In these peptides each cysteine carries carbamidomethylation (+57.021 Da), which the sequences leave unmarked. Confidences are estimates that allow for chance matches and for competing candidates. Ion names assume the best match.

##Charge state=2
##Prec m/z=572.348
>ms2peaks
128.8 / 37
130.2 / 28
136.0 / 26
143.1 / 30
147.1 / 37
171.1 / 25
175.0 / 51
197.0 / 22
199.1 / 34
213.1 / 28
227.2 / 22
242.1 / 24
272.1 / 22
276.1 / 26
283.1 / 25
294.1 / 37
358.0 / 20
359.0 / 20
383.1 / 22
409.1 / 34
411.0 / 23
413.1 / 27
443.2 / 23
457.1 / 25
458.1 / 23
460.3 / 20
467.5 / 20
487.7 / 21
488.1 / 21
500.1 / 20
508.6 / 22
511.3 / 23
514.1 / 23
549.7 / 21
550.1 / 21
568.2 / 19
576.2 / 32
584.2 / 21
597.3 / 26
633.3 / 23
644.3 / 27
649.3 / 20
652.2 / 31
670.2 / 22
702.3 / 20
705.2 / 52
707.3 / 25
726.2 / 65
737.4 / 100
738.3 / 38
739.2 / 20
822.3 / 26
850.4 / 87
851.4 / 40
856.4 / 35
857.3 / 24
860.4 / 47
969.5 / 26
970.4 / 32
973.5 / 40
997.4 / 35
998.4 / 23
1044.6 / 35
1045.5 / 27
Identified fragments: y(1) +K = 147.1 | y(2) +F = 294.1 | y(5) +PEL = 633.3 | y(7) +AR = 860.4 | y(8) +I = 973.5 | y(9) +A = 1044.6 | b(2) +VA = 171.1 | b(5) +IAR = 511.3 | b(7) +PE = 737.4 | b(8) +L = 850.4 | b(9) +F = 997.4 | y(2)-H2O = 276.1 | a(2) = 143.1 | b(7) isotope = 738.3 | b(8) isotope = 851.4 | b(9) isotope = 998.4 | y(9) isotope = 1045.5
Likeliest peptide: VAIARPELFK
Reliability: high
Formula: C54H90N14O13; Calculated mass: 1142.6812 Da; Backbone bonds with an ion: 7 of 9; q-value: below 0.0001; Source protein: Alpha/beta hydrolase fold (Tery_3663, Q10YE9); Protein positions: 123-132; Neutral mass: 1142.681 Da; Residues the ladder does not order: A4-R5, P6-E7

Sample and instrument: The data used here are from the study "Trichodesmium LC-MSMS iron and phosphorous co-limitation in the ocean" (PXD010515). The sample is from Trichodesmium erythraeum IMS101. Sample details: strain: IMS101. The proteins were cleaved with trypsin. Instrument | Orbitrap Fusion. Expect fragment mass errors of up to 0.5 m/z.